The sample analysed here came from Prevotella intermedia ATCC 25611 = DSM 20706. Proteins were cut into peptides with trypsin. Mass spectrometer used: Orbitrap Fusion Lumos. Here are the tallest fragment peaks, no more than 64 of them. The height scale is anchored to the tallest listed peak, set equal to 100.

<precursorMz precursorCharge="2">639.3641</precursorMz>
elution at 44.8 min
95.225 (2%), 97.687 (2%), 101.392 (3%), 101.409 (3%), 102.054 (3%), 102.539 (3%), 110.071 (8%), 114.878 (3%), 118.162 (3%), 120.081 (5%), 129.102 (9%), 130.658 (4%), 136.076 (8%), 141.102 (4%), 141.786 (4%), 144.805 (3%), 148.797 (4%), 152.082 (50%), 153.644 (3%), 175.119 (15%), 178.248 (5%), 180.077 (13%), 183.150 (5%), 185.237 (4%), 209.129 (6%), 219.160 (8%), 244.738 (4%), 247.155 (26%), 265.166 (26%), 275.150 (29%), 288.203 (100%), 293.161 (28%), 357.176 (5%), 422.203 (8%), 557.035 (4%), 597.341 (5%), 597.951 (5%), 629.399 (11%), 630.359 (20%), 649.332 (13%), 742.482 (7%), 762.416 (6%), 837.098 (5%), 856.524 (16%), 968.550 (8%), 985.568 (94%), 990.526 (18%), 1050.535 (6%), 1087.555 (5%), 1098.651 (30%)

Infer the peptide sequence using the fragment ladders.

Precursor record: m/z 639.3641 | charge 2+ | neutral mass 1276.714 Da.

y series, read from the C-terminus, starting from water plus a proton (19.018):
y1 175.119: +156.101 = R
y2 288.203: +113.084 = L/I
y ion 629.399: +341.196 = residues not identified by this step
y ion 742.482: +113.083 = L/I
y ion 856.524: +114.042 = N
y ion 985.568: +129.044 = E
y ion 1098.651: +113.083 = L/I
The whole peptide (MH+) lies 179.07 above the last y ion, matching H with the terminal +42.01

b series, N-terminal residue first, counted from a proton (1.007):
b1 180.077: +179.070 = H with the terminal +42.01
b2 293.161: +113.084 = L/I
b3 422.203: +129.042 = E
b5 649.332: +227.129 = maybe A + R, or L/I + N, or Q + V; order not shown
b6 762.416: +113.084 = L/I
b8 990.526: +228.110 = maybe D + L/I, or E + V, or M + P; order not shown
Remaining mass between the last b ion and MH+ - H2O: 269.18 = maybe L/I + R; order not shown

That gives [Acetyl]-HLENLL[gap 228.110]LR; these steps do not settle the rest. L stands for leucine or isoleucine, which have the same mass.

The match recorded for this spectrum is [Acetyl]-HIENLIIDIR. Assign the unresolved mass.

228.110: ID, 228.111 by calculation
Its calculated mass is 1276.714 Da, and the precursor gives 1276.714.

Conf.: 85%
Annotated peaks: 102.054 imm(E) | 110.071 imm(H) | 152.082 a1 | 175.119 y1 | 180.077 b1 | 265.166 a2 | 275.150 b2-H2O | 288.203 y2 | 293.161 b2 | 357.176 IEN internal | 422.203 b3 | 629.399 y5 | 630.359 parent-H2O^2 | 649.332 b5 | 742.482 y6 | 762.416 b6 | 856.524 y7 | 985.568 y8 | 990.526 b8 | 1098.651 y9